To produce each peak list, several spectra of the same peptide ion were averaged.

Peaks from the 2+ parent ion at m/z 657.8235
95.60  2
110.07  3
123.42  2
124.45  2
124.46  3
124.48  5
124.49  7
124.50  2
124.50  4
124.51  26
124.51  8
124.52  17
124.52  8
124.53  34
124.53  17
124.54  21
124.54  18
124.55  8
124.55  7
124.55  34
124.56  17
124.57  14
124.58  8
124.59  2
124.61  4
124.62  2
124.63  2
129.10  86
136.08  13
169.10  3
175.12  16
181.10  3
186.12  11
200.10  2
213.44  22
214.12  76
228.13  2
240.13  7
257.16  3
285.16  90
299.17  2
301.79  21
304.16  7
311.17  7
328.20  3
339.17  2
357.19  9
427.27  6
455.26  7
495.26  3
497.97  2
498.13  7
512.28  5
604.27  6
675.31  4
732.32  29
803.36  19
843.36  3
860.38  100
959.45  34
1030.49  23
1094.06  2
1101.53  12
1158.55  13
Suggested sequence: (+57.02)-VGAAVGAGAGNEER (almost certain)
Chemical formula: C52H87N19O21; Monoisotopic mass: 1313.6324 Da; Source protein: Inosine-5'-monophosphate dehydrogenase (guaB, P0ADG7)
Ion assignments:
| m/z | ion |
|---|---|
| 175.12 | y1 |
| 304.16 | y2 |
| 604.27 | y5 |
| 675.31 | y6 |
| 732.32 | y7 |
| 803.36 | y8 |
| 860.38 | y9 |
| 959.45 | y10 |
| 1030.49 | y11 |
| 1101.53 | y12 |
| 1158.55 | y13 |
| 214.12 | b2 |
| 285.16 | b3 |
| 455.26 | b5 |
| 512.28 | b6 |
| 843.36 | y9-NH3 |
| 129.10 | a1 |
| 186.12 | a2 |
| 257.16 | a3 |
| 427.27 | a5 |
| 200.10 | int GAA |
| 228.13 | int AVG |
| 299.17 | int GAAV |

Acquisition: The sample was prepared from Escherichia coli. Tandem mass spectra were obtained by HCD.